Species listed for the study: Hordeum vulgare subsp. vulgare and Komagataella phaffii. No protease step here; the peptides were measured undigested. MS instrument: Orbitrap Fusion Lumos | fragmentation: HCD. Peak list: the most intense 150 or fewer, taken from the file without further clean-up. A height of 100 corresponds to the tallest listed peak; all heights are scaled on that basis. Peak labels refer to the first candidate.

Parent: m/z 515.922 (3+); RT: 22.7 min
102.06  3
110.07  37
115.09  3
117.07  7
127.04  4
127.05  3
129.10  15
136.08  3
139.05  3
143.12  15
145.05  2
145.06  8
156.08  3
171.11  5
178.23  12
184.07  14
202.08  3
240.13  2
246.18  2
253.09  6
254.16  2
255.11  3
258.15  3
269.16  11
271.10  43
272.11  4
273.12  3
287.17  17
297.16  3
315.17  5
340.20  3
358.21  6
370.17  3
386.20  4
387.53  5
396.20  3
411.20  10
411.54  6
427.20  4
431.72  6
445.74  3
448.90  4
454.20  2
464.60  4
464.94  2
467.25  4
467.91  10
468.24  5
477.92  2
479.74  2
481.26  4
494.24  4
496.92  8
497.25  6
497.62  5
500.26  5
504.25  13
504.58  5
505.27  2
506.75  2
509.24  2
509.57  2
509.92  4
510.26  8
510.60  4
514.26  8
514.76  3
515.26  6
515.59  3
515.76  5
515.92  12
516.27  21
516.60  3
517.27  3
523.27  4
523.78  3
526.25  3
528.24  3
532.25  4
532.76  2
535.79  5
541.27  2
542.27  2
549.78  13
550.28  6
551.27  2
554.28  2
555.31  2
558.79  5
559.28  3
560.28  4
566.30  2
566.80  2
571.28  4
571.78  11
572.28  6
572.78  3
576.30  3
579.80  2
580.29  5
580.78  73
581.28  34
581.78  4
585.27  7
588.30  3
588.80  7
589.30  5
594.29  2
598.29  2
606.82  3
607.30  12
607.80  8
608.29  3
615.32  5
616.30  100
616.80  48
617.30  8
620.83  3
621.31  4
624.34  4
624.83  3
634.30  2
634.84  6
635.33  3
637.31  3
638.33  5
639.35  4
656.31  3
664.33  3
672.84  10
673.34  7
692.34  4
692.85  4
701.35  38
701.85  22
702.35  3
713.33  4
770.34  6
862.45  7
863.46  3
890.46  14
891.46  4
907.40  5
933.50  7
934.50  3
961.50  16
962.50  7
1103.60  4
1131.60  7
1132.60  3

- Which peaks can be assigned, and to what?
  Imm-H	110.07
a2	117.07
b2-H2O	127.05
internal GI-CO	143.12
b2	145.06
internal GI	171.11
b3-H2O	184.07
b3	202.08
internal SGI-H2O	240.13
y2-H2O	253.09
internal PR	254.16
internal SGI	258.15
y2	271.10
y2 iso1	272.11
a4	287.17
b4-H2O	297.16
b4	315.17
a5	358.21
y3	370.17
b5	386.20
y4	427.20
b10^2	445.74
y14^3	448.90
y10^2	454.20
y15^3	467.91
y15^3 iso1	468.24
b11^2	481.26
y16^3	496.92
y16^3 iso1	497.25
internal PRHGG	505.27
precursor-H2O^3	509.92
precursor^3	515.92
y5	528.24
y11^2	532.25
y11^2 iso1	532.76
y12-H2O^2	571.78
y12-H2O^2 iso1	572.28
y12-H2O^2 iso2	572.78
internal PRHGGA	576.30
b14-H2O^2	579.80
b14-NH3^2	580.29
y12^2	580.78
y12^2 iso1	581.28
y12^2 iso2	581.78
y6	585.27
b14^2	588.80
b14^2 iso1	589.30
y13-H2O^2	607.30
y13-H2O^2 iso1	607.80
y13^2	616.30
y13^2 iso1	616.80
y13^2 iso2	617.30
b15^2	638.33
b7	639.35
y7	656.31
y14-NH3^2	664.33
y14^2	672.84
y14^2 iso1	673.34
y15-NH3^2	692.85
y15^2	701.35
y15^2 iso1	701.85
y15^2 iso2	702.35
y8	713.33
y9	770.34
b10	890.46
b10 iso1	891.46
y10	907.40
a11	933.50
b11	961.50
b11 iso1	962.50

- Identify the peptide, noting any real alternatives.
  - GSGIAPRHGGAGTGVHD, 99%